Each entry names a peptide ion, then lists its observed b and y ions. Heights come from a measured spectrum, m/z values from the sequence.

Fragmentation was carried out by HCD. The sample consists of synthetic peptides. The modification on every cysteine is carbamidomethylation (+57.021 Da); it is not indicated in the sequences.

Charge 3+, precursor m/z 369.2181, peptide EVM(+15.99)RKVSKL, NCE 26
132.102:30% [y1]
223.652:2% [y4(2+)]
229.118:2% [b2]
260.197:5% [y2]
287.700:2% [y5(2+)]
347.229:16% [y3]
365.750:11% [y6(2+)]
423.729:9% [b7(2+)]
439.268:29% [y7(2+)]
446.297:11% [y4]
487.776:100% [b8(2+)]
488.802:22% [y8(2+)]
759.418:4% [b6]
846.450:5% [b7]

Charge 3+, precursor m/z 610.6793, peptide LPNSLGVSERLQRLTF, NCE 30
211.144:10% [b2]
412.219:5% [b4]
467.285:3% [y7(2+)]
575.322:8% [y9(2+)]
624.857:6% [y10(2+)]
653.367:66% [y11(2+)]
709.909:24% [y12(2+)]
753.425:56% [y13(2+)]
810.447:100% [y14(2+)]
858.973:50% [y15(2+)]

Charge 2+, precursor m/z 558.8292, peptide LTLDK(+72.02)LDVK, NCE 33
147.113:17% [y1]
215.139:42% [b2]
246.181:34% [y2]
361.208:18% [y3]
395.221:1% [y6(2+)]
443.250:2% [b4]
451.763:6% [y7(2+)]
474.292:18% [y4]
502.287:2% [y8(2+)]
674.408:34% [y5]
789.435:75% [y6]
871.477:1% [b7]
902.519:100% [y7]
1003.567:49% [y8]

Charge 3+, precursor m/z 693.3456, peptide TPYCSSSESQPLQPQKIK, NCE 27
147.113:17% [y1]
476.303:67% [y8(2+)]
613.403:100% [y5]
741.462:17% [y6]
778.918:33% [y14(2+)]
858.933:17% [y15(2+)]
912.340:33% [b8]
940.465:33% [y16(2+)]
951.599:100% [y8]
1127.431:33% [b10]

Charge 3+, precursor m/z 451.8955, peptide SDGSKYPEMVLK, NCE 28
147.113:28% [y1]
203.066:54% [b2]
245.657:2% [y4(2+)]
260.088:4% [b3]
260.197:26% [y2]
347.120:3% [b4]
358.704:23% [y6(2+)]
359.265:13% [y3]
440.236:3% [y7(2+)]
475.215:4% [b5]
490.306:32% [y4]
504.283:17% [y8(2+)]
547.799:10% [y9(2+)]
576.310:100% [y10(2+)]
619.348:16% [y5]
633.824:50% [y11(2+)]
638.278:12% [b6]
716.401:98% [y6]
864.373:4% [b8]
879.464:42% [y7]
995.414:3% [b9]
1094.482:1% [b10]

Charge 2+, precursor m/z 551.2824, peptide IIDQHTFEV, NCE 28
118.086:19% [y1]
227.175:39% [b2]
247.129:7% [y2]
342.202:4% [b3]
354.687:3% [b6(2+)]
394.197:2% [y3]
428.222:2% [b7(2+)]
492.743:9% [b8(2+)]
494.740:2% [y8(2+)]
495.245:3% [y4]
607.320:5% [b5]
632.304:17% [y5]
708.367:9% [b6]
760.362:9% [y6]
855.436:14% [b7]
875.389:100% [y7]
984.479:28% [b8]
988.473:35% [y8]

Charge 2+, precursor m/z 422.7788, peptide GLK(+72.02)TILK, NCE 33
147.113:59% [y1]
171.113:20% [b2]
260.197:62% [y2]
337.726:4% [y5(2+)]
371.229:26% [b3]
373.281:22% [y3]
394.268:6% [y6(2+)]
472.277:7% [b4]
474.329:49% [y4]
674.445:100% [y5]
787.529:1% [y6]

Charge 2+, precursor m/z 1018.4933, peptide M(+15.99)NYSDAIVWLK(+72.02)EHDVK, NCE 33
147.113:59% [y1]
246.181:24% [y2]
262.086:100% [b2]
361.208:24% [y3]
425.149:73% [b3]
498.267:64% [y4]
627.310:36% [y5]
698.245:20% [b6]
811.329:16% [b7]
827.426:57% [y6]
940.510:57% [y7]
1126.589:84% [y8]
1225.658:55% [y9]

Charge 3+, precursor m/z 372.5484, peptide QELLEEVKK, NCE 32
147.113:100% [y1]
187.642:14% [y3(2+)]
252.163:3% [y4(2+)]
258.108:17% [b2]
275.208:96% [y2]
316.684:4% [y5(2+)]
371.193:18% [b3]
373.226:26% [y6(2+)]
374.276:43% [y3]
429.768:3% [y7(2+)]
484.277:5% [b4]
503.319:57% [y4]
613.319:3% [b5]
632.361:95% [y5]
745.445:36% [y6]
858.529:3% [y7]

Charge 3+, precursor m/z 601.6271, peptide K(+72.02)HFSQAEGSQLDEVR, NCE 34
175.119:79% [y1]
274.187:50% [y2]
338.182:87% [b2]
350.674:6% [b5(2+)]
386.193:6% [b6(2+)]
403.230:32% [y3]
450.714:6% [b7(2+)]
479.225:5% [b8(2+)]
485.251:28% [b3]
518.257:83% [y4]
522.741:3% [b9(2+)]
572.283:16% [b4]
631.341:100% [y5]
700.341:38% [b5]
759.400:33% [y6]
771.378:51% [b6]
846.432:22% [y7]
900.421:22% [b7]
903.453:73% [y8]
957.442:13% [b8]
1032.496:19% [y9]
1044.474:4% [b9]
1103.533:6% [y10]
1172.533:6% [b10]

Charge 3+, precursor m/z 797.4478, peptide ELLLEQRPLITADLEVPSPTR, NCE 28
175.119:2% [y1]
243.134:30% [b2]
279.156:11% [y5(2+)]
328.690:1% [y6(2+)]
356.218:15% [b3]
373.219:4% [y3]
460.251:5% [y4]
469.302:3% [b4]
546.824:3% [b9(2+)]
557.304:100% [y5]
598.345:3% [b5]
603.366:3% [b10(2+)]
653.890:2% [b11(2+)]
656.373:28% [y6]
746.922:13% [b13(2+)]
785.415:29% [y7]
803.464:2% [b14(2+)]
832.970:4% [y15(2+)]
867.985:2% [b15(2+)]
882.504:7% [b7]
896.999:11% [y16(2+)]
898.499:10% [y8]
961.521:21% [y17(2+)]
1009.562:4% [b18(2+)]
1013.526:13% [y9]
1018.063:26% [y18(2+)]
1074.605:22% [y19(2+)]
1084.563:6% [y10]
1092.641:6% [b9]
1185.611:8% [y11]
1205.725:9% [b10]
1306.773:2% [b11]
1377.810:1% [b12]
1492.837:6% [b13]
1734.964:2% [b15]

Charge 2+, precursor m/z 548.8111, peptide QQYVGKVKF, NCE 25
166.086:47% [y1]
257.124:33% [b2]
294.181:45% [y2]
393.250:8% [y3]
420.188:17% [b3]
420.753:15% [y7(2+)]
466.272:18% [b8(2+)]
578.366:93% [y5]
677.434:46% [y6]
803.441:20% [b7]
840.498:100% [y7]

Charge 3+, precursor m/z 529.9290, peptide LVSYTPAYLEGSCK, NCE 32
147.113:40% [y1]
213.160:65% [b2]
300.192:17% [b3]
307.143:35% [y2]
451.197:54% [y4]
512.742:35% [y9(2+)]
564.303:44% [b5]
580.240:100% [y5]
693.324:67% [y6]
732.393:50% [b7]
856.387:25% [y7]
927.424:17% [y8]
1024.477:33% [y9]

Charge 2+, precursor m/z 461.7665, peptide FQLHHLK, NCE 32
147.113:42% [y1]
260.197:32% [y2]
267.661:3% [y4(2+)]
276.134:86% [b2]
324.203:2% [y5(2+)]
389.218:12% [b3]
397.256:83% [y3]
526.277:16% [b4]
534.315:53% [y4]
647.399:100% [y5]
663.336:21% [b5]
775.457:18% [y6]
776.420:14% [b6]